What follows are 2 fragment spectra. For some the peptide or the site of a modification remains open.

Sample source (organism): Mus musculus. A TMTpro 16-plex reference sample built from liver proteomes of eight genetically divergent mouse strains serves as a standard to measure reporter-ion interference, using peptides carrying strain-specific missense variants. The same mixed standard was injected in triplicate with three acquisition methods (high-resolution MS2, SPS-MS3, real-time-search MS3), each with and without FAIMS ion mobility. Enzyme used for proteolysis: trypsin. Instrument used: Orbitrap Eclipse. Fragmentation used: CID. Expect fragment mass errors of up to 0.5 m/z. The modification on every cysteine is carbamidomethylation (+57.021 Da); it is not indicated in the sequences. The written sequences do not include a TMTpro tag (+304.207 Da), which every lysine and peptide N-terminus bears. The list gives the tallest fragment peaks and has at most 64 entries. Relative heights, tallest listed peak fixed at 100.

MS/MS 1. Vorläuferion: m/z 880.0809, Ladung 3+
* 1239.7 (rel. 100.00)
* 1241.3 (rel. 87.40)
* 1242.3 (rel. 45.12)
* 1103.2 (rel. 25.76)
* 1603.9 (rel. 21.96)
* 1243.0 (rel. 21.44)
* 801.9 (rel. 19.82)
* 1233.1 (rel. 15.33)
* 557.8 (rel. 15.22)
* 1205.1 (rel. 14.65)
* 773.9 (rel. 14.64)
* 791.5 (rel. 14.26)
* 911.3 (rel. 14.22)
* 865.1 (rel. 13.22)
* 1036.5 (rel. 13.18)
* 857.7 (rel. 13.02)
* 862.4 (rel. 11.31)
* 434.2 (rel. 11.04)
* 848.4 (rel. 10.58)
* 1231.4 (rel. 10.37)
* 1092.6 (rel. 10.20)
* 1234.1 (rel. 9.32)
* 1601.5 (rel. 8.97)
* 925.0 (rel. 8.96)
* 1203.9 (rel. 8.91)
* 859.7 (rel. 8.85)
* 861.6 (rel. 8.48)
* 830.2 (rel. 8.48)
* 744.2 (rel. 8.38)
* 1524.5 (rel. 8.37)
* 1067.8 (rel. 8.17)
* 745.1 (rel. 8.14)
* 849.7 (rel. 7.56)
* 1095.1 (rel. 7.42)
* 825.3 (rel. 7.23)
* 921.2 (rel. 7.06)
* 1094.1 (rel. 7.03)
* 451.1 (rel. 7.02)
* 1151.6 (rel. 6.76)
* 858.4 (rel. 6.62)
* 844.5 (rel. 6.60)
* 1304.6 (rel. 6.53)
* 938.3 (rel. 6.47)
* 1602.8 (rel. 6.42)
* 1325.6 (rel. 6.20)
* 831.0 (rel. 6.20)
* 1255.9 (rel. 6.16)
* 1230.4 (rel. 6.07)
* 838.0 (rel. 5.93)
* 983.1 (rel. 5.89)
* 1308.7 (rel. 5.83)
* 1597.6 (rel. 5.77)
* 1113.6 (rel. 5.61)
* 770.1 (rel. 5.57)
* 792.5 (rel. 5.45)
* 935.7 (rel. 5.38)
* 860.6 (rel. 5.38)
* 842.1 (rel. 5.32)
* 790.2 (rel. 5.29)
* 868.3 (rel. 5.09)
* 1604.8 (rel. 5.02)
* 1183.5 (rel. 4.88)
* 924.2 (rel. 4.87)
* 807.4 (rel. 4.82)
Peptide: EAGVEMDDEEDLSTPNEK with a sodium ion in place of a proton (+21.982 Da) (unlocalised) - good, 90%
Ion assignments:
1103.2	y17++
801.9	y11++
773.9	b11++
791.5	y4
865.1	b13-H2O++
1036.5	b7
434.2	b1
1092.6	y7
859.7	y12++
830.2	b12++
744.2	y10++
1067.8	y16++
451.1	y1
1151.6	b8
1602.8	y11
792.5	y4 isotope

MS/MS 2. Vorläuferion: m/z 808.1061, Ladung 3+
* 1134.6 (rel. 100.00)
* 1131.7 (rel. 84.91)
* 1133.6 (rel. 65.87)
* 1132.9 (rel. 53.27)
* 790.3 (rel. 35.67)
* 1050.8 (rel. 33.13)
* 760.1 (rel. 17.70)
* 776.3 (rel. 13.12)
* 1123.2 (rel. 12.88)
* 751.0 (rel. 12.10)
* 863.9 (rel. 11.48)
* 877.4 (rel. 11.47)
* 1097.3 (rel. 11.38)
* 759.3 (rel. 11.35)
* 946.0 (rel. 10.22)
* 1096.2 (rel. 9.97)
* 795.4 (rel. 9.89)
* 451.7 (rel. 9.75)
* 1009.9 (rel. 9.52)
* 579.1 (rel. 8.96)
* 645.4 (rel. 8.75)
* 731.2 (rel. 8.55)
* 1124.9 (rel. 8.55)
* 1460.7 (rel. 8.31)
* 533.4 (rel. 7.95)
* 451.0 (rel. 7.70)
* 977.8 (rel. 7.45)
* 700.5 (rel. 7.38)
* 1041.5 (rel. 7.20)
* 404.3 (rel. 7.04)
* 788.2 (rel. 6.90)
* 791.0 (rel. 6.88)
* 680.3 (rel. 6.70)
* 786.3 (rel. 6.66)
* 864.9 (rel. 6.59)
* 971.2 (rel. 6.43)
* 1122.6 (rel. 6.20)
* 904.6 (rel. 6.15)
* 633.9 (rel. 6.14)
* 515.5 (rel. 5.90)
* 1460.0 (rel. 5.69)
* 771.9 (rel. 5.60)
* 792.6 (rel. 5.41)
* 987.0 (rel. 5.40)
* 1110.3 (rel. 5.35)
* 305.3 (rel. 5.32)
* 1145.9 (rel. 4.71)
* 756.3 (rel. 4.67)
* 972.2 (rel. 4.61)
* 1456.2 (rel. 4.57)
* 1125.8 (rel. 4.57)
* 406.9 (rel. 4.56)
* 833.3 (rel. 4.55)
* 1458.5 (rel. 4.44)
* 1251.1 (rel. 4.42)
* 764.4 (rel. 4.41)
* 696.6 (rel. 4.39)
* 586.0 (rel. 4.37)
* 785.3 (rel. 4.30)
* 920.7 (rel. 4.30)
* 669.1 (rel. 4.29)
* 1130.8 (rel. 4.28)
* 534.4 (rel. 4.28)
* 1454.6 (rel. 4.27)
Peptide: unassigned